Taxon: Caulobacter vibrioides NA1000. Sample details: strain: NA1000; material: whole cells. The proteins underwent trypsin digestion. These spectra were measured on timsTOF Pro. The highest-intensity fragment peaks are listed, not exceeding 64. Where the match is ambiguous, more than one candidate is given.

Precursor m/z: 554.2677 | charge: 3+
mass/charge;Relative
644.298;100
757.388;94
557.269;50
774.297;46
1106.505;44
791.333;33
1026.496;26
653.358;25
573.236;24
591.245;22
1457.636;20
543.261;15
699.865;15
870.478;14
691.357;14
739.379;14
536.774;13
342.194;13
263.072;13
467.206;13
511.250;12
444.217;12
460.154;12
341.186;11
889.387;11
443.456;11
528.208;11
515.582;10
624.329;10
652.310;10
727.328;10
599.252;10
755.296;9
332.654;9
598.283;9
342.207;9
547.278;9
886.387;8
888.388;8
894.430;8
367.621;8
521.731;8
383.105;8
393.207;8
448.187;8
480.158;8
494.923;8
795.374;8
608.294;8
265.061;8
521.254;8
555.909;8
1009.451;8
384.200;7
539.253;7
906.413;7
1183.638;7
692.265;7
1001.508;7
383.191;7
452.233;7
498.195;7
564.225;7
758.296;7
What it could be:
1. DM[Oxidation]NTLAEILSSEHGK (99%)
Chemical formula: C68H113N19O27S; Intensity explained: 53%; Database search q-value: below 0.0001; Measured neutral mass: 1659.781 Da
Identified fragments: 263.072 [b2]; 452.233 [y4-H2O]; 460.154 [b4-H2O]; 539.253 [y5-H2O]; 557.269 [y5]; 573.236 [b5-H2O]; 591.245 [b5]; 598.283 [b6-CH4SO]; 644.298 [y6]; 691.357 [y13-NH3^2]; 699.865 [y13^2]; 727.328 [b7-CH4SO]; 739.379 [y7-H2O]; 757.388 [y7]; 774.297 [b7-NH3]; 791.333 [b7]; 870.478 [y8]; 886.387 [b8-H2O]; 1183.638 [y11]; 1457.636 [b13]